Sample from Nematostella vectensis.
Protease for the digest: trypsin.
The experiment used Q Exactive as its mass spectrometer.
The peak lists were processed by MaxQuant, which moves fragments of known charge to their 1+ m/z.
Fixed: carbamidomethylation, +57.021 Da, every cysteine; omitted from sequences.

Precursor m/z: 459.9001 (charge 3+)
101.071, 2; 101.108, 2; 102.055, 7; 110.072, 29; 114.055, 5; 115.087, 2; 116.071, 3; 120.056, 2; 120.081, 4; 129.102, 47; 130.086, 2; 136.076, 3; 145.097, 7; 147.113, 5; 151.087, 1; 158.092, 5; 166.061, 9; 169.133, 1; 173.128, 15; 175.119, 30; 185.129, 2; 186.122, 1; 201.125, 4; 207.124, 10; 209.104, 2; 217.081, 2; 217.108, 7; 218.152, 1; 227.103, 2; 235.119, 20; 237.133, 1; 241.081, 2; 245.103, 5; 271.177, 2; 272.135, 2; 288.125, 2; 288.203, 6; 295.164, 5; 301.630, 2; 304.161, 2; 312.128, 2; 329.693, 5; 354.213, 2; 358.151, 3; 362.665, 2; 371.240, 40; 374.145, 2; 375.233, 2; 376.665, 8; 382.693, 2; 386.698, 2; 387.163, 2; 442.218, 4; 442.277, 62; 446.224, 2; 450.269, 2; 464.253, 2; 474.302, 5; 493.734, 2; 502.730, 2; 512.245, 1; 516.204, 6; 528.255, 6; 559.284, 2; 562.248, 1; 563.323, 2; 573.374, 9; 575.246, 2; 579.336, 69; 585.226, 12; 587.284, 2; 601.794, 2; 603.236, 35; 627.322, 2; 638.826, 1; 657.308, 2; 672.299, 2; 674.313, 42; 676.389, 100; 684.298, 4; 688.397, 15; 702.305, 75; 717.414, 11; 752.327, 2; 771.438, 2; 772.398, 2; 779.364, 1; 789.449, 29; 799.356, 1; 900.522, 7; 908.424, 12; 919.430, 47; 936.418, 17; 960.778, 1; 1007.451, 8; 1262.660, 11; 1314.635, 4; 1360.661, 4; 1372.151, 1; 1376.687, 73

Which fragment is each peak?
y1 at 175.119, y3 at 371.240, y3++ at 186.122, y4 at 442.277, y5 at 579.336, y6 at 676.389, y11 at 1262.660, b2 at 272.135, b3 at 387.163, b4 at 516.204, b5 at 603.236, b6 at 702.305, b7 at 799.356, b8 at 936.418, b9 at 1007.451, y1-NH3 at 158.092, y3-NH3 at 354.213, b5-H2O at 585.226, b6-H2O at 684.298, a5 at 575.246, a6 at 674.313, a8 at 908.424, internal PH-CO at 207.124, internal HA at 209.104, internal ES at 217.081, internal PH at 235.119, imm. E at 102.055, imm. H at 110.072

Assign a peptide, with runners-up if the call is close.
* DRDESVPHAPVR (prob. 99%)

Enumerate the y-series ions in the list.
y1, y3, y4, y5, y6 and y11.

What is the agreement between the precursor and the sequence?
By calculation the m/z is 459.9005, which means an error of -0.9 ppm.